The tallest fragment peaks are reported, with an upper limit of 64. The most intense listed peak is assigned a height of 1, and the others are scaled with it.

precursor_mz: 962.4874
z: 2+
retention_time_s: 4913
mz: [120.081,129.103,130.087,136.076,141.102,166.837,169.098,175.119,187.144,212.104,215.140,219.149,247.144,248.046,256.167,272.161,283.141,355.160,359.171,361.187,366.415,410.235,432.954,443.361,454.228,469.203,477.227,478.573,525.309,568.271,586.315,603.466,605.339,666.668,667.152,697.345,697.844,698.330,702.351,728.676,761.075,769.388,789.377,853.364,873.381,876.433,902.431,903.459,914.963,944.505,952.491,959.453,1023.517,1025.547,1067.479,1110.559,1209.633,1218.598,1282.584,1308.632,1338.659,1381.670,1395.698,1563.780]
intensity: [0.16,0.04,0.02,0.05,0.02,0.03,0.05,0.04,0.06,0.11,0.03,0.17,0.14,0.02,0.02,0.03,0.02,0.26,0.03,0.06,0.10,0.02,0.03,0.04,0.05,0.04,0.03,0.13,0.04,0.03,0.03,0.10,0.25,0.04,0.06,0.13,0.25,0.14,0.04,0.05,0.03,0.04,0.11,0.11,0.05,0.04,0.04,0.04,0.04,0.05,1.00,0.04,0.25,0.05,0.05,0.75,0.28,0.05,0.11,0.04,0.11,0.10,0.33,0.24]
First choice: FVNPAGEVSAPSYPGYLR (0.99)
PTMs: none; Formula: C89H130N22O26; Theoretical neutral mass: 1922.9527 Da; Mass error: +3.9 ppm; Bond coverage: 10 of 17; Protein: Spartin (SPART, Q8N0X7); Location: 232-249; Precursor neutral mass: 1922.960 Da
Annotated peaks: 175.119 y1, 605.339 y5, 952.491 y8, 1023.517 y9, 1110.559 y10, 1209.633 y11, 1338.659 y12, 1395.698 y13, 1563.780 y15, 247.144 b2, 361.187 b3, 219.149 a2, 141.102 internal PA-28, 169.098 internal PA, 212.104 internal NP, 283.141 internal NPA, 355.160 internal PAGE, 454.228 internal PAGEV, 120.081 imm(F), 136.076 imm(Y)

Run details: The sample originates from Homo sapiens. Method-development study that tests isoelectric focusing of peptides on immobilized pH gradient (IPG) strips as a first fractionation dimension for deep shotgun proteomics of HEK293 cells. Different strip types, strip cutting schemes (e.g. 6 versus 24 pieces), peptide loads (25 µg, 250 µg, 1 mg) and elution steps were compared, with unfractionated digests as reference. Experimental condition: run type: fraction series; strain: HEK293; material: cells; dose: 25 µg peptide; fraction: 03. The spectra were recorded with HCD fragmentation.